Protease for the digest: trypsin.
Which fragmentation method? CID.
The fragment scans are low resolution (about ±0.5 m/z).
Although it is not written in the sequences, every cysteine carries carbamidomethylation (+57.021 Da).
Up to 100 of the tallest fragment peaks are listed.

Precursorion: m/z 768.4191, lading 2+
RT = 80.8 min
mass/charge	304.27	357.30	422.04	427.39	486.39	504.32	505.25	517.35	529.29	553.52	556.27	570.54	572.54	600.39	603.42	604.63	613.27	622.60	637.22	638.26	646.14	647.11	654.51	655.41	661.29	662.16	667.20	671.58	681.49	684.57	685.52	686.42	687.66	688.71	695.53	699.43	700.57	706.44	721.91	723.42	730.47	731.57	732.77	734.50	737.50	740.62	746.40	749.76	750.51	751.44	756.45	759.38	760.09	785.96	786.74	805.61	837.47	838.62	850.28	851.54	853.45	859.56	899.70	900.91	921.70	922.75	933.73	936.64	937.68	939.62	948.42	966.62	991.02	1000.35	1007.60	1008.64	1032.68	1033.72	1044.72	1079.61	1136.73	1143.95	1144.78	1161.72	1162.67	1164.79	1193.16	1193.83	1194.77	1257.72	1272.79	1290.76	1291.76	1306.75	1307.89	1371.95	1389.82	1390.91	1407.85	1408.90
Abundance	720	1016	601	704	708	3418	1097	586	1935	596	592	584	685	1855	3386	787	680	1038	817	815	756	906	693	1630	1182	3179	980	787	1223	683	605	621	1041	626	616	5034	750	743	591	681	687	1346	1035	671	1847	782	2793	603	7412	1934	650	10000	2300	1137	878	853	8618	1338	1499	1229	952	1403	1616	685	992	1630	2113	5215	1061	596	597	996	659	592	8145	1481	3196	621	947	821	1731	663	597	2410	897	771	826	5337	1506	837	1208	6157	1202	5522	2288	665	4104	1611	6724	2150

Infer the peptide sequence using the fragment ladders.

The precursor's neutral mass is 1534.824 Da, given m/z 768.4191 and charge 2+.

Starting from water plus a proton (19.018), the y series reads from the C-terminus:
y(n) 504.32: +485.30 = an open gap
y(n) 603.42: +99.10 = V
y(n) 750.51: +147.09 = F
y(n) 837.47: +86.96 = S
y(n) 936.64: +99.17 = V
y(n) 1007.60: +70.96 = A
y(n) 1136.73: +129.13 = E
y(n) 1193.83: +57.10 = G
y(n) 1306.75: +112.92 = L/I
y(n) 1407.85: +101.10 = T
Delta mass, final y ion to intact peptide (MH+): 127.98 = K/Q

b series, N-terminal end first, starting from the mass of a proton (1.007):
b(n) 529.29: +528.28 = an open gap
b(n) 600.39: +71.10 = A
b(n) 699.43: +99.04 = V
b(n) 933.73: +234.30 = a mass that would fit A + Y, or F + S, or H + P, or M(+15.99) + S
b(n) 1032.68: +98.95 = V
b(n) 1161.72: +129.04 = E
b(n) 1290.76: +129.04 = E
b(n) 1389.82: +99.06 = V
Step from the final b ion to the whole peptide (MH+ - H2O): 128.00 = K/Q

Match = KTLGEAVSFVEEVK, mass (calc.) = 1534.824 Da. The ladders do not distinguish L from I or K from Q.

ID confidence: 0.99
Annotation:
  759.38 precursor-H2O²⁺
  837.47 y7
  1007.60 y9
  750.51 y6
  1407.85 y13
  1290.76 b12
  1306.75 y12
  1193.83 y11
  936.64 y8
  699.43 b7
  1389.82 b13
  504.32 y4
  603.42 y5
  1032.68 b10
  1161.72 b11
  1307.89 y12 M+1
  1408.90 y13 M+1
  933.73 b9
  529.29 b5
  751.44 y6 M+1
  600.39 b6
  1136.73 y10
  1390.91 b13 M+1
  1194.77 y11 M+1
  1008.64 y9 M+1
  838.62 y7 M+1
  681.49 b7-H2O
  1272.79 b12-H2O
  1291.76 b12 M+1
  505.25 y4 M+1
  937.68 y8 M+1
  357.30 y3-H2O
  1162.67 b11 M+1
  671.58 a7
  700.57 b7 M+1
  486.39 y4-H2O
  1371.95 b13-H2O
  1033.72 b10 M+1